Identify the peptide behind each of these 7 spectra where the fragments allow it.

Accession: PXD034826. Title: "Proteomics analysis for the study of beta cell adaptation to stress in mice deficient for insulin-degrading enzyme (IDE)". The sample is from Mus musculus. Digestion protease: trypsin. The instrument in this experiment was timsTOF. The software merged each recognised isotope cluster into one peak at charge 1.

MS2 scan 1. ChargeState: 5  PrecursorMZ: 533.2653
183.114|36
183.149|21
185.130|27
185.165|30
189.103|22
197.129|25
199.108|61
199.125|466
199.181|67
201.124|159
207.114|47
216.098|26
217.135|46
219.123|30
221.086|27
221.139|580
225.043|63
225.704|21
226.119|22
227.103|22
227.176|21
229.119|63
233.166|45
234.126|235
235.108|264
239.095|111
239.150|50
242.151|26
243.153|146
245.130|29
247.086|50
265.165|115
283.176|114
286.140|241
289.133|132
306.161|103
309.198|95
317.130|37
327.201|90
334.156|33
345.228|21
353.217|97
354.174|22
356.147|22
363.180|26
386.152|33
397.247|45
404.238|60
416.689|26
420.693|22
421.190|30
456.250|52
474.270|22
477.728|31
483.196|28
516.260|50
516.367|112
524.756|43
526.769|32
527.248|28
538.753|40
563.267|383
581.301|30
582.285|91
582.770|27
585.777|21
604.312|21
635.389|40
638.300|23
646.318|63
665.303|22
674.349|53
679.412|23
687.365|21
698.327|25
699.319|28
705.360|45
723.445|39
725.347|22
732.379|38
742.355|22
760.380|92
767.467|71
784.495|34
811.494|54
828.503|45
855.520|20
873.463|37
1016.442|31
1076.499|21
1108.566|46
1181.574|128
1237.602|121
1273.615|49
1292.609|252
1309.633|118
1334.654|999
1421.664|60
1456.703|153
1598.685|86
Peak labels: 725.347 is y(7) | 363.180 is y(7)++ | 420.693 is y(8)++ | 526.769 is y(10)++ | 1181.574 is y(11) | 1309.633 is y(12) | 1456.703 is y(13) | 705.360 is y(19)+++ | 334.156 is b(2) | 421.190 is b(3) | 354.174 is y(7)-H2O++ | 582.285 is y(11)-H2O++ | 1292.609 is y(12)-NH3 | 646.318 is y(12)-H2O++ | 416.689 is b(7)-NH3++ | 1076.499 is b(9)-NH3 | 538.753 is b(9)-NH3++ | 306.161 is a(2)
Best match: WFSQGSRPFIFQEVIDLGGEAIK, carrying a calcium ion in place of two protons (+37.947 Da) at an undetermined site (40%)
Observed mass: 2661.290 Da

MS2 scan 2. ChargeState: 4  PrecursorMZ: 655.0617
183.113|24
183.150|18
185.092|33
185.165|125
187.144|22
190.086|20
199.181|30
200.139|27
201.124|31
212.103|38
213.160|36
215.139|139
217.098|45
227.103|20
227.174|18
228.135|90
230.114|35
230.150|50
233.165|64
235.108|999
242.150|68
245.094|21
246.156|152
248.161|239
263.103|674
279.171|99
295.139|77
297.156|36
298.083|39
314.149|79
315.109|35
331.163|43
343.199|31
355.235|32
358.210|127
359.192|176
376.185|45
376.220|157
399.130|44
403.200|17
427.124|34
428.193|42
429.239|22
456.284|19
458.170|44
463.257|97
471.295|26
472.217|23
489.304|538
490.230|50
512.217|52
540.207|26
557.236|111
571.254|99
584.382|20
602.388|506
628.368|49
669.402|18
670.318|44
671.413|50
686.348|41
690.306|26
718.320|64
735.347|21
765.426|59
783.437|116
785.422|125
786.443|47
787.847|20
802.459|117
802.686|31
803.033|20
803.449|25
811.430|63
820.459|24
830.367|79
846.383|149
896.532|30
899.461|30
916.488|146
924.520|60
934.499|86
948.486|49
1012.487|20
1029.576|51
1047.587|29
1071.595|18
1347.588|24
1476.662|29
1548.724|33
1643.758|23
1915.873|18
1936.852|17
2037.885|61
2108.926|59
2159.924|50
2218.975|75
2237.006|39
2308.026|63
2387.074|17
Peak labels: 246.156 is y(2) | 490.230 is y(4) | 830.367 is y(7) | 1936.852 is y(16) | 2037.885 is y(17) | 2108.926 is y(18) | 2237.006 is y(19) | 2308.026 is y(20) | 213.160 is b(2) | 472.217 is y(4)-H2O | 2218.975 is y(19)-H2O | 2387.074 is y(21)-H2O | 185.165 is a(2)
Best match: VLPAQATEYAFAFIQVPQDEDAR and a calcium ion in place of two protons (+37.947 Da), position not fixed by the fragments (40%)
Observed mass: 2616.218 Da

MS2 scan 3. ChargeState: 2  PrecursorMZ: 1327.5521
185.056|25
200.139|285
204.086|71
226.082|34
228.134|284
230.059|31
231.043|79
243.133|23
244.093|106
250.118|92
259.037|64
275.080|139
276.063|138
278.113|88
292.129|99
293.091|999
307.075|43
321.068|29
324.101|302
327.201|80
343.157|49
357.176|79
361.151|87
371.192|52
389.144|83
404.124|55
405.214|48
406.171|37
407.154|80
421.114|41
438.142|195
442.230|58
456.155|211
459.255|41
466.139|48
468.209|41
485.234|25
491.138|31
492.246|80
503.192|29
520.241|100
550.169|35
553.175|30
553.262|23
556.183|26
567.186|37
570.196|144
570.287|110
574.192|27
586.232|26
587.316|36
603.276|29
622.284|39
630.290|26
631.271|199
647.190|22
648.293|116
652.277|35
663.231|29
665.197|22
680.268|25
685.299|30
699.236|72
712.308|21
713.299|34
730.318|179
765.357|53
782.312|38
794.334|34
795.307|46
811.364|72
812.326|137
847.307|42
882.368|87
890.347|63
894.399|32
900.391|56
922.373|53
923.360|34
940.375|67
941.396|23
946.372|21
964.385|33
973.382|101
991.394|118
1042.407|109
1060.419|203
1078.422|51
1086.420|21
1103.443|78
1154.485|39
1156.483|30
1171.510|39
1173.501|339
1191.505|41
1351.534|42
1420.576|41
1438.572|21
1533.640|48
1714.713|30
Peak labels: 293.091 is y(2) | 456.155 is y(3) | 570.196 is y(4) | 699.236 is y(5) | 812.326 is y(6) | 940.375 is y(7) | 1103.443 is y(8) | 228.134 is b(2) | 327.201 is b(3) | 442.230 is b(4) | 570.287 is b(5) | 730.318 is b(6) | 890.347 is b(7) | 991.394 is b(8) | 1078.422 is b(9) | 1191.505 is b(10) | 1351.534 is b(11) | 1438.572 is b(12) | 1714.713 is b(14) | 275.080 is y(2)-H2O | 276.063 is y(2)-NH3 | 438.142 is y(3)-H2O | 553.175 is y(4)-NH3 | 922.373 is y(7)-H2O | 923.360 is y(7)-NH3 | 1086.420 is y(8)-NH3 | 553.262 is b(5)-NH3 | 712.308 is b(6)-H2O | 713.299 is b(6)-NH3 | 973.382 is b(8)-H2O | 1060.419 is b(9)-H2O | 1173.501 is b(10)-H2O | 1420.576 is b(12)-H2O | 1533.640 is b(13)-H2O | 200.139 is a(2) | 243.133 is int(LE) | 244.093 is int(DQ) | 250.118 is int(NY-CO) | 278.113 is int(NY) | 292.129 is int(YQ) | 321.068 is int(C[+57.0215]C[+57.0215]) | 324.101 is int(YC[+57.0215]) | 357.176 is int(LEN) | 361.151 is int(SIC[+57.0215]) | 371.192 is int(QLE) | 389.144 is int(ENY-H2O) | 404.124 is int(DQC[+57.0215]) | 405.214 is int(LYQ) | 407.154 is int(ENY) | 485.234 is int(QLEN) | 492.246 is int(SLYQ) | 503.192 is int(VDQC[+57.0215]) | 520.241 is int(LENY) | 550.169 is int(QC[+57.0215]C[+57.0215]T) | 567.186 is int(ENYC[+57.0215])
Best match: [+57.0215]-GIVDQC[+57.0215]C[+57.0215]TSIC[+57.0215]SLYQLENYC[+57.0215]N (65%)
Observed mass: 2653.090 Da

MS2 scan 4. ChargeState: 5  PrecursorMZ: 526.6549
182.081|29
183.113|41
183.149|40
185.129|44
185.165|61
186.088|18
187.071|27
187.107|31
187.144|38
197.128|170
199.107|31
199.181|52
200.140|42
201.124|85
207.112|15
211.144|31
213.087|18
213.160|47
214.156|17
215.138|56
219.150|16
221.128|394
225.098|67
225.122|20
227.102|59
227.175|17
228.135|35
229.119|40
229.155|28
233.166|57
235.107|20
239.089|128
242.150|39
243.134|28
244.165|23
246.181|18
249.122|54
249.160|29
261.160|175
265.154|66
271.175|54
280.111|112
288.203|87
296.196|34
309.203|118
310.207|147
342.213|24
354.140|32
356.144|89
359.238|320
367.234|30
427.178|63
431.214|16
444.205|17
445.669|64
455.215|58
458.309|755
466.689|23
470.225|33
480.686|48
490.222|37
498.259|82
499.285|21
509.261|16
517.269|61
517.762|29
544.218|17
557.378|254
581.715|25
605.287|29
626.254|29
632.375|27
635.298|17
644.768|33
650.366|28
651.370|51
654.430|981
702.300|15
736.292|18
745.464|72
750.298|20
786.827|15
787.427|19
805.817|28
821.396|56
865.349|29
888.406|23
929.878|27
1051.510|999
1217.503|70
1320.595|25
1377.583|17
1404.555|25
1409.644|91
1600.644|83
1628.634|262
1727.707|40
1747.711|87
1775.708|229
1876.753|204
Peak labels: 288.203 is y(2) | 359.238 is y(3) | 458.309 is y(4) | 557.378 is y(5) | 654.430 is y(6) | 249.122 is b(2) | 1747.711 is b(16) | 1876.753 is b(17) | 271.175 is y(2)-NH3 | 342.213 is y(3)-NH3 | 865.349 is b(16)-H2O++ | 929.878 is b(17)-H2O++ | 221.128 is a(2) | 296.196 is int(VPV) | 367.234 is int(PVVA) | 431.214 is int(LEST)
Best match: TFSHELSDFGLESTTGEVPVVAIR with a calcium ion in place of two protons (+37.947 Da); the site is not settled (40%)
Observed mass: 2628.238 Da

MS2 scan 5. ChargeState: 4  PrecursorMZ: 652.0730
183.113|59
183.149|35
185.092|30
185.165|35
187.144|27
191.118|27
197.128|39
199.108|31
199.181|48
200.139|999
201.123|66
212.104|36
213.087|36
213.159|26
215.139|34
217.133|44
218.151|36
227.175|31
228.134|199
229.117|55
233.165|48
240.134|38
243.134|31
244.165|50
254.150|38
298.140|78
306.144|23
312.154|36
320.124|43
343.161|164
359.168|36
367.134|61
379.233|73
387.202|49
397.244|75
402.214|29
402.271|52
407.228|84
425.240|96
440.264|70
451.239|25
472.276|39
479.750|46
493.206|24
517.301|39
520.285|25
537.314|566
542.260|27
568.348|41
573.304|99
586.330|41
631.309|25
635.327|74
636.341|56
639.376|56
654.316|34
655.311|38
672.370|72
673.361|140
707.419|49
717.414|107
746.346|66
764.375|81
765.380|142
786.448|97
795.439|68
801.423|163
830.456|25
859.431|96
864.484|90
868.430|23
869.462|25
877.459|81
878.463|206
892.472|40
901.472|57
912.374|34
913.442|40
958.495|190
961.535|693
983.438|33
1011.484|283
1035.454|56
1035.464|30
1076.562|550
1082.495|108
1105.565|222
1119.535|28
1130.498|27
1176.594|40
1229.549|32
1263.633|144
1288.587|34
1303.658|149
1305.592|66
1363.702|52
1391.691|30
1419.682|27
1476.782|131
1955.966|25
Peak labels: 586.330 is y(4) | 673.361 is y(5) | 786.448 is y(6) | 901.472 is y(7) | 451.239 is y(7)++ | 958.495 is y(8) | 479.750 is y(8)++ | 1105.565 is y(9) | 1176.594 is y(10) | 1263.633 is y(11) | 1082.495 is b(10) | 1229.549 is b(11) | 240.134 is b(3)-H2O
Best match: VASILHDDC[+57.0215]AFLSAFGDLSKPE[+57.0215]R (30%) or VASILHDDC[+57.0215]AFLSAFGDLSK[+57.0215]PER (10%)
The site of the modification is ambiguous.
Observed mass: 2604.263 Da

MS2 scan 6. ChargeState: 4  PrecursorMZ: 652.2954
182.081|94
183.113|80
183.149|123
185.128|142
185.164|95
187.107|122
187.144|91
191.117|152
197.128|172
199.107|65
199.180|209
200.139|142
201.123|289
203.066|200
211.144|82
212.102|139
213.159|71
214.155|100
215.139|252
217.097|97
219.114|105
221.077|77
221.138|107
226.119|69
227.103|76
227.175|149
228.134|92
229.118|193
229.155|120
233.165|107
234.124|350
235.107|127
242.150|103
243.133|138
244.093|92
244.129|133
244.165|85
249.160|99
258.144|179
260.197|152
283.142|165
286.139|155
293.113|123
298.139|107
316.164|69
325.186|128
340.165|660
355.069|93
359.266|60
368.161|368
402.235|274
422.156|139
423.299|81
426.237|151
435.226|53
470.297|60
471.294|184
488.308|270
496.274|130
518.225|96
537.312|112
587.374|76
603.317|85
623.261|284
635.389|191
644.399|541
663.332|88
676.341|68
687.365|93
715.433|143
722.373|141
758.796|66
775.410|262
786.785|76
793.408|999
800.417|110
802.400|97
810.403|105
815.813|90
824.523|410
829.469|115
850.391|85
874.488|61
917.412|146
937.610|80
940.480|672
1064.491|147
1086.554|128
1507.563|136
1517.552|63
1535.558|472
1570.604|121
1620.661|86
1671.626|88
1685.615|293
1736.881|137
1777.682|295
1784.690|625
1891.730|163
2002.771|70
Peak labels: 260.197 is y(2) | 359.266 is y(3) | 488.308 is y(4) | 587.374 is y(5) | 644.399 is y(6) | 715.433 is y(7) | 829.469 is y(8) | 1535.558 is b(13) | 1777.682 is b(15) | 1891.730 is b(16) | 470.297 is y(4)-H2O | 1517.552 is b(13)-H2O | 2002.771 is b(18)-NH3 | 234.124 is a(2) | 1507.563 is a(13)
Best match: NFDSLISSNC[+57.0215]TEELENAGVEVLK with a calcium ion in place of two protons (+37.947 Da); the site is not settled (40%)
Observed mass: 2605.152 Da

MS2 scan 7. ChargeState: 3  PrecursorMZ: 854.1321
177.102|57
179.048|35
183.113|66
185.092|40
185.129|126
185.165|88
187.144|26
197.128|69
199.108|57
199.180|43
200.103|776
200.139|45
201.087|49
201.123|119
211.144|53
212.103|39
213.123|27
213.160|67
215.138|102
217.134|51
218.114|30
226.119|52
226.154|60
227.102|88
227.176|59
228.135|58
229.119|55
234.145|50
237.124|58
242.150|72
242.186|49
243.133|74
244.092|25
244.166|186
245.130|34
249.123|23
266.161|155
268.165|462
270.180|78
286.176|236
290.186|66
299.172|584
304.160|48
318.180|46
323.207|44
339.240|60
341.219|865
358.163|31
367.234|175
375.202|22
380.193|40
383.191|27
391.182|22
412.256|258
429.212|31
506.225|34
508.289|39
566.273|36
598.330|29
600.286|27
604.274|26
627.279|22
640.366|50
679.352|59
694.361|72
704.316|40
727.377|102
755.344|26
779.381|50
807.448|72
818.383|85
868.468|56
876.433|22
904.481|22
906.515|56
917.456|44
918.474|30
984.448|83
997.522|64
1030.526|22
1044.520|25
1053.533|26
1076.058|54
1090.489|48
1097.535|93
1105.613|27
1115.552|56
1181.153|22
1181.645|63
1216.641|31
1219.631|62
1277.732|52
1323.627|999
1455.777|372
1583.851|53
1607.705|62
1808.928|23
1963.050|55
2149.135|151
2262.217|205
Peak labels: 244.166 is y(2) | 341.219 is y(3) | 640.366 is y(6) | 997.522 is y(9) | 1455.777 is y(13) | 1963.050 is y(17) | 2262.217 is y(19) | 1181.153 is y(20)++ | 200.103 is b(2) | 299.172 is b(3) | 412.256 is b(4) | 598.330 is b(5) | 727.377 is b(6) | 1105.613 is b(9) | 904.481 is b(15)++ | 2149.135 is b(18) | 226.154 is y(2)-H2O | 323.207 is y(3)-H2O | 268.165 is int(VAP) | 358.163 is int(IED) | 380.193 is int(ELH) | 429.212 is int(LWE) | 508.289 is int(ELHK) | 566.273 is int(WELH)
Best match: [+57.0215]-AAVLWELHKPFTIEDIEVAPPK (70%)
Observed mass: 2559.374 Da